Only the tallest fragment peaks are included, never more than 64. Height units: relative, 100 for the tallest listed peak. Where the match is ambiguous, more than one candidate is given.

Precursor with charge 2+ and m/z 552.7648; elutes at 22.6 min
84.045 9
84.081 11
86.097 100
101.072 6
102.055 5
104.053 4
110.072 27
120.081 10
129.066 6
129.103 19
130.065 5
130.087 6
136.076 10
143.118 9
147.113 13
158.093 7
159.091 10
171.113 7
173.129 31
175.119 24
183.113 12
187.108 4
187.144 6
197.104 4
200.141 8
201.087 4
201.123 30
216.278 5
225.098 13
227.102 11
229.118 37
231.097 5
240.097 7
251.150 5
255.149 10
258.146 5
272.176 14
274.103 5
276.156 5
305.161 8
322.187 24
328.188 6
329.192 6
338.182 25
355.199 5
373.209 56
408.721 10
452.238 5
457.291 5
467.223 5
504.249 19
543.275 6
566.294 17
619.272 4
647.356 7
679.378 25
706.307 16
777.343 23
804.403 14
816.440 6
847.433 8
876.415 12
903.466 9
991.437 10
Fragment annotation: 84.045 imm(E-H2O), 84.081 imm(K-NH3), 86.097 imm(L/I), 102.055 imm(E), 104.053 imm(M), 129.103 y1-H2O, 130.087 y1-NH3, 143.118 int VA-CO, 147.113 y1, 171.113 int VA, 201.123 a2, 227.102 int PE, 229.118 b2, 258.146 y2-H2O, 274.103 int ASD, 276.156 y2, 328.188 b3, 355.199 y3-H2O, 373.209 y3, 504.249 y4, 619.272 y5, 706.307 y6, 777.343 y7, 876.415 y8, 991.437 y9
Candidates, best first: {"IDVASDMPEK": 0.99}
Modified residues: none | Elemental formula: C46H77N11O18S | Matched intensity: 51% | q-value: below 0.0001 | Protein match: T complex protein 1 subunit zeta (EmuJ_000140900, A0A077RCZ4) | Protein positions: 139-148 | Taxon: Echinococcus multilocularis | Neutral mass: 1103.515 Da

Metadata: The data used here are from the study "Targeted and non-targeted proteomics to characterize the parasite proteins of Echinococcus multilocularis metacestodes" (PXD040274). Sample organism: Echinococcus multilocularis. Conditions of this sample: material: metacestode vesicle tissue; method: nanoLC C18, Q Exactive, data-dependent label-free. Cleaved with trypsin. Fragmented using HCD.